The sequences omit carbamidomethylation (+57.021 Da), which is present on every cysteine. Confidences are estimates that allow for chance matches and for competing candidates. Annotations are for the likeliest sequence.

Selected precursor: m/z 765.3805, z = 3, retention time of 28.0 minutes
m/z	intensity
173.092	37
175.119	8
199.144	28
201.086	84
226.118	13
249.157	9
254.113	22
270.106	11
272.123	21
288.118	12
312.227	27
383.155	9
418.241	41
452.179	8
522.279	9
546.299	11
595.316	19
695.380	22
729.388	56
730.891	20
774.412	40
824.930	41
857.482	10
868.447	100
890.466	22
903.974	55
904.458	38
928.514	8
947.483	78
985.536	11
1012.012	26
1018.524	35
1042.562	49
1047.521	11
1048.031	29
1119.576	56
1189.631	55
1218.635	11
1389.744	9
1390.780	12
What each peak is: y1 at 175.119; y4 at 418.241; y7 at 729.388; y8 at 857.482; y9 at 928.514; y10 at 985.536; y11 at 1042.562; y12 at 1189.631; y12++ at 595.316; y14 at 1389.744; y14++ at 695.380; y15++ at 730.891; y16++ at 774.412; y17++ at 824.930; y18++ at 868.447; y19++ at 903.974; y20++ at 947.483; y21++ at 1012.012; y22++ at 1047.521; b2 at 201.086; b3 at 272.123; b3-H2O at 254.113; b4-H2O at 383.155; a2 at 173.092; internal AES-H2O at 270.106; internal AES at 288.118
Candidates, best first:
1. EAAESASTSASIFGGAKPVDTAAR: 0.99
Mods: none | Elemental formula: C96H156N28O37 | Theoretical neutral mass: 2293.1186 Da | Precursor error: +0.5 ppm | Backbone bonds with an ion: 17 of 23 | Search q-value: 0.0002 | Order not shown by the fragments: E1-A2, S11-I12, P18-D20, T21-A23

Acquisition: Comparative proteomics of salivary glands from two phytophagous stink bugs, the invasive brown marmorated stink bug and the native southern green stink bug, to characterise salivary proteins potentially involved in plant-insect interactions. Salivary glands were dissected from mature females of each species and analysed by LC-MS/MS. The digestion used trypsin. Mass spectrometer: Q Exactive Plus.